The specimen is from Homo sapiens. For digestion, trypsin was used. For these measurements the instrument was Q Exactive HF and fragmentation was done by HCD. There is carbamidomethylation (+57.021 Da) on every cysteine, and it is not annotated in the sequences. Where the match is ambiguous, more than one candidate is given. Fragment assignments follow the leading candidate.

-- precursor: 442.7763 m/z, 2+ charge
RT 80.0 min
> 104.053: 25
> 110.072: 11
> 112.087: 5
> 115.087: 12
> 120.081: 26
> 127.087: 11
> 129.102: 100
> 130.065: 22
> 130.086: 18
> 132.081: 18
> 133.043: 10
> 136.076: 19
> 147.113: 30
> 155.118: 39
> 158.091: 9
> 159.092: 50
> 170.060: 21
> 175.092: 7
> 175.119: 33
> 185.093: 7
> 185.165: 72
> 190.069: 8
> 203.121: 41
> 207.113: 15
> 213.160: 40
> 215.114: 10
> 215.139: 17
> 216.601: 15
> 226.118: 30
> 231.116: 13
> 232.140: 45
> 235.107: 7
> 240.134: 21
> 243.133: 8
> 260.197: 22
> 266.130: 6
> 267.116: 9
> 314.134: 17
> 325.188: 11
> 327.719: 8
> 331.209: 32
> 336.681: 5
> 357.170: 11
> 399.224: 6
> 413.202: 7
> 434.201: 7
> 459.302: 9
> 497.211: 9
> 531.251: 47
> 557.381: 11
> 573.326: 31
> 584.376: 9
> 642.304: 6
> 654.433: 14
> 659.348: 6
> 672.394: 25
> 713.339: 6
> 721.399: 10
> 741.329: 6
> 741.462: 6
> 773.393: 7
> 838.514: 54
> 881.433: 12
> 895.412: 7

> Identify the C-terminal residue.
K = lysine.

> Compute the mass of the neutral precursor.
883.538 Da, from (m/z − 1.00728) × 2.

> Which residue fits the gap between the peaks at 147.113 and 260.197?
The observed gap, 113.084, agrees with the residue mass of leucine or isoleucine (L/I), 113.084.

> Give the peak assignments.
* 147.113 = y1 +K
* 260.197 = y2 +I
* 573.326 = y5 +PTD
* 672.394 = y6 +V
* 213.160 = b2 +VI
* 129.102 = y1-18
* 130.086 = y1-17
* 185.165 = a2

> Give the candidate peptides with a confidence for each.
VIVPTDIK (confidence 99%)
Apparently also in the isolation window: VMEKPSPLLVGR, 3+, precursor 442.59. Ions: y1 175.119, b2 231.116, y2 232.140, y3 331.209, y5 557.381, y6 654.433, y7 741.462, y8 838.514